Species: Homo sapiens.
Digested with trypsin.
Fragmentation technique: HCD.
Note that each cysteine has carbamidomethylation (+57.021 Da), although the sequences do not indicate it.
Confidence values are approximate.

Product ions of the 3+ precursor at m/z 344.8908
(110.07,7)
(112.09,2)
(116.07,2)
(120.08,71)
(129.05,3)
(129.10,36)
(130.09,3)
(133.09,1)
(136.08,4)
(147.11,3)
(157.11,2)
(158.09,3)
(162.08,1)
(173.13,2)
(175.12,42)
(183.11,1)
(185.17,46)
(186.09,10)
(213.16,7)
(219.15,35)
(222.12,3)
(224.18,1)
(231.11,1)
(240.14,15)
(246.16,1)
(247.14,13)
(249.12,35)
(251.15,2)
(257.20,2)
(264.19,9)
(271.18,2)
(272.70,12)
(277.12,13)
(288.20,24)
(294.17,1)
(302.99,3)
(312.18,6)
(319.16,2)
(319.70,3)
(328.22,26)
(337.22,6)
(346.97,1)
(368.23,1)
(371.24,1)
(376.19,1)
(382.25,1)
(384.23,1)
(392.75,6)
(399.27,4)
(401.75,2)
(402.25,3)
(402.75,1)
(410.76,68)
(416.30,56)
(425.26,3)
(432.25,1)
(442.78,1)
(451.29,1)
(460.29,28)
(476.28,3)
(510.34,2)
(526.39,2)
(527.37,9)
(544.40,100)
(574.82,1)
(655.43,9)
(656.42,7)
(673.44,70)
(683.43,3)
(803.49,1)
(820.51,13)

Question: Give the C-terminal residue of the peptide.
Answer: Arginine, symbol R.

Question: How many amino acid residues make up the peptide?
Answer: 8 residues long.

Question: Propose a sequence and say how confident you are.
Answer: IVFEKKLR [0.99]

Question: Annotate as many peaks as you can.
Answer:
immonium R-NH3	112.09
immonium F	120.08
y1-H2O	157.11
y1-NH3	158.09
y1	175.12
a2	185.17
b2	213.16
int. VF-CO	219.15
int. VF	247.14
int. FE-CO	249.12
int. KK	257.20
y4-NH3++	264.19
y2-NH3	271.18
y4++	272.70
int. FE	277.12
y2	288.20
y5-H2O++	328.22
y5++	337.22
int. VFE	376.19
y3-NH3	399.27
y6-H2O++	401.75
y6++	410.76
y3	416.30
y7-H2O++	451.29
y7++	460.29
y4-H2O	526.39
y4-NH3	527.37
y4	544.40
y5-H2O	655.43
y5-NH3	656.42
y5	673.44
y6-NH3	803.49
y6	820.51

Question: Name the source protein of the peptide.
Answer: Pigment epithelium-derived factor (SERPINF1, P36955), residues 142 to 149.

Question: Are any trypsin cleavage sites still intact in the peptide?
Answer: Uncut after K5 and K6; total 2.

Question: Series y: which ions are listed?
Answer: y1, y2, y3, y4, y5, y6 and y7.

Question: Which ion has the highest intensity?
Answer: m/z 544.40 corresponds to y4, i.e. the last 4 residues (KKLR), charge 1+.